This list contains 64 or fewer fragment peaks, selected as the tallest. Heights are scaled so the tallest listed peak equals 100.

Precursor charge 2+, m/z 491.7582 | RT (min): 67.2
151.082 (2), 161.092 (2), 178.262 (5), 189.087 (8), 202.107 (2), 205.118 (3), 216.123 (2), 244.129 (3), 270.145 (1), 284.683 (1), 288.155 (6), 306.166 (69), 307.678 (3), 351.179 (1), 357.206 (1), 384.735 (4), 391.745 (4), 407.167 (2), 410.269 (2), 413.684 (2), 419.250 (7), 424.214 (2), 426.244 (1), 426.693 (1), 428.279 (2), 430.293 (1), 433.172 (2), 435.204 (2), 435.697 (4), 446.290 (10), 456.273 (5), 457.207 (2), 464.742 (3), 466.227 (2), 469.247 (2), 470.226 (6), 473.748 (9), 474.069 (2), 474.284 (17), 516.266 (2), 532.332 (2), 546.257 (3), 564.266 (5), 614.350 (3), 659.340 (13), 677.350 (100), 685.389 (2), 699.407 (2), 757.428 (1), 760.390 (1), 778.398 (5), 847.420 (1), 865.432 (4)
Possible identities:
1. EASYLITSV, very high
Precursor error: -0.0 ppm
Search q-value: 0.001
Protein: Long-chain-fatty-acid--CoA ligase 4 (ACSL4, O60488)
Protein positions: 197-205
Fragment annotation:
int(TS-CO)	161.092
int(TS)	189.087
y2	205.118
y3-H2O	288.155
y3	306.166
y4	419.250
b4-H2O	433.172
y5	532.332
b5-H2O	546.257
b5	564.266
b6-H2O	659.340
b6	677.350
b7-H2O	760.390
b7	778.398
b8-H2O	847.420
b8	865.432

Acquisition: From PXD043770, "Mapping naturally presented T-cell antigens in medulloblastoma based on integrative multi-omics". The origin of the sample is Homo sapiens. Recorded for this sample: material: brain tumor tissue; clinical group: medulloblastoma; extract: HLA class I immunoprecipitation (W6/32). Undigested sample; no protease applied. The instrument was Orbitrap Fusion Lumos, and the fragmentation method was CID.